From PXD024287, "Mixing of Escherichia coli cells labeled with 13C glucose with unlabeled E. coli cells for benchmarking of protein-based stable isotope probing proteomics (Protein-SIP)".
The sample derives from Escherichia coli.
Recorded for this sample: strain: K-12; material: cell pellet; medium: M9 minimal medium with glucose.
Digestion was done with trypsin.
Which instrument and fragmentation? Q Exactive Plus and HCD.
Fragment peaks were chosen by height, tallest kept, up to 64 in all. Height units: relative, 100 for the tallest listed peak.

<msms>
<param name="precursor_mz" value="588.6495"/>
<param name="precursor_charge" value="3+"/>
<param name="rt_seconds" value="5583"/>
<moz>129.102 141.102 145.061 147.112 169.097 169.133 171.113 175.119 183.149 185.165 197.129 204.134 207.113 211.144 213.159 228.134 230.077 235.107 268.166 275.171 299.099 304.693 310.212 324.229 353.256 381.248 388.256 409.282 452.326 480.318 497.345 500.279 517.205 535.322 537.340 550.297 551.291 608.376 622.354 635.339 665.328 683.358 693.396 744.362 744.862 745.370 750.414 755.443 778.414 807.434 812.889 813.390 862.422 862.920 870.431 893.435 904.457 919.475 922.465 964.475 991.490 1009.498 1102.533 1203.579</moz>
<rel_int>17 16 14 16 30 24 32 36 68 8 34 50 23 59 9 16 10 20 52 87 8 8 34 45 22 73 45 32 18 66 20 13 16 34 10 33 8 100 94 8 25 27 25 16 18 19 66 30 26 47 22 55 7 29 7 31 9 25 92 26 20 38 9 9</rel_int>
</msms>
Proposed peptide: APVIVQFSN[+0.9840]GGASFIAGK [99%]
PTMs: deamidation on N9 | Formula: C81H126N20O24 | Backbone bonds with an ion: 16 of 17 | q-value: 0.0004 | Protein match: Fructose-bisphosphate aldolase class 2 (fbaA, P0AB72) | Neutral mass: 1762.927 Da | Residues whose order the peaks leave open: A1-P2
Annotated peaks:
m/z 129.102: y1-H2O
m/z 141.102: a2
m/z 147.112: y1
m/z 169.097: b2
m/z 169.133: internal PV-CO
m/z 185.165: internal VI-CO
m/z 197.129: internal PV
m/z 204.134: y2
m/z 207.113: internal FS-CO
m/z 213.159: internal VI
m/z 228.134: internal VQ
m/z 230.077: internal N[+0.9840]GG
m/z 235.107: internal FS
m/z 268.166: b3
m/z 275.171: y3
m/z 310.212: internal PVI
m/z 353.256: a4
m/z 381.248: b4
m/z 388.256: y4
m/z 409.282: internal PVIV
m/z 452.326: a5
m/z 480.318: b5
m/z 535.322: y5
m/z 537.340: internal PVIVQ
m/z 608.376: b6
m/z 622.354: y6
m/z 693.396: y7
m/z 750.414: y8
m/z 755.443: b7
m/z 807.434: y9
m/z 904.457: y10-H2O
m/z 922.465: y10
m/z 991.490: y11-H2O
m/z 1009.498: y11